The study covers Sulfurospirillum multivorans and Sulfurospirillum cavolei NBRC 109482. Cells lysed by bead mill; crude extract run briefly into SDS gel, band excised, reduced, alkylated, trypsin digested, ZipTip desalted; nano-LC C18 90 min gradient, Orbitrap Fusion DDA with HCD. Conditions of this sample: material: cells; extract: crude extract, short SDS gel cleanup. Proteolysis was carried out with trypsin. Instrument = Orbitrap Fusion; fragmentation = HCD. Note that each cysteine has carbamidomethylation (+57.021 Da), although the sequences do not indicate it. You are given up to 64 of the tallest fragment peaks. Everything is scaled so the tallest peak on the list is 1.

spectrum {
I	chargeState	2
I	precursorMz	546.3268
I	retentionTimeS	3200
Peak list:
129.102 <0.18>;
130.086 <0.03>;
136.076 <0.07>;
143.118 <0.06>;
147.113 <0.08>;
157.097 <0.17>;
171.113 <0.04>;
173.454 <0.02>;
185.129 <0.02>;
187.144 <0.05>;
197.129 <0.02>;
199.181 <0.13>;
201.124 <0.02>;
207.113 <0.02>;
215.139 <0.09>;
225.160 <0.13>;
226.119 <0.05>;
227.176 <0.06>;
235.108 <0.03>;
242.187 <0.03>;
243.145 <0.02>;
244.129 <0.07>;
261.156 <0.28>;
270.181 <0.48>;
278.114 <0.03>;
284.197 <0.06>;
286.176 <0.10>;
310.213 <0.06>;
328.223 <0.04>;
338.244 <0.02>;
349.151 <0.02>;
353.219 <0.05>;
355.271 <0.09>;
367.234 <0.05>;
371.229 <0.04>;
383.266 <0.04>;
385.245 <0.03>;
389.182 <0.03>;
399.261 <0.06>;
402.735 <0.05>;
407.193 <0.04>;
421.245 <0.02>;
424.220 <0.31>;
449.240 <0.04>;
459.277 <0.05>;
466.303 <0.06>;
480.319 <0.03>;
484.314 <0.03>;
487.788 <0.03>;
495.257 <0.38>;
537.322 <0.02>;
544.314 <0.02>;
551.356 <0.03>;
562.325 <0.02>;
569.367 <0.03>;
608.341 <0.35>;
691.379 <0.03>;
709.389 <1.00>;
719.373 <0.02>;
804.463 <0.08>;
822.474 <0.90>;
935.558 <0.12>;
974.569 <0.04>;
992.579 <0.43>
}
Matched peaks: y6+ at 709.389, y7+ at 822.474, b3+ at 270.181, y9+ at 992.579, y4+ at 495.257, y5+ at 608.341, y3+ at 424.220, y2+ at 261.156, a2+ at 129.102, b2+ at 157.097, int IL-CO at 199.181, y8+ at 935.558, int TLA at 286.176, int LT at 215.139, a4+ at 355.271, y7-H2O+ at 804.463, y1+ at 147.113, imm Y at 136.076, y2-NH3+ at 244.129, int IL at 227.176, b5-H2O+ at 466.303, int LTLA at 399.261, int GI-CO at 143.118, int GIL at 284.197, int ILT-H2O at 310.213, y8-H2O++ at 459.277, int LT-CO at 187.144, y7-H2O++ at 402.735, int GI at 171.113, int ILT at 328.223, y3-NH3+ at 407.193, y9-H2O+ at 974.569, int TLAY at 449.240, b4+ at 383.266, y1-NH3+ at 130.086, int GILT at 385.245, int YN at 278.114, y6-H2O+ at 691.379, a3+ at 242.187, y9-H2O++ at 487.788, int AY at 235.108, b5+ at 484.314, int LT-H2O at 197.129, y2-H2O+ at 243.145, prec-H2O++ at 537.322, int AYN at 349.151, int AY-CO at 207.113, int LA at 185.129
Potential peptides:
1. VGILTLAYNK: confident
Modifications: none | Formula: C51H86N12O14 | Precursor error: +0.4 ppm | Share of listed intensity explained: 92% | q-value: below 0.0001 | Protein match: ATP synthase gamma chain (atpG, A0AA86DZ01) | Protein positions: 264-273 | Protein's organism: Sulfurospirillum multivorans | Precursor neutral mass: 1090.639 Da | Residues whose order the peaks leave open: none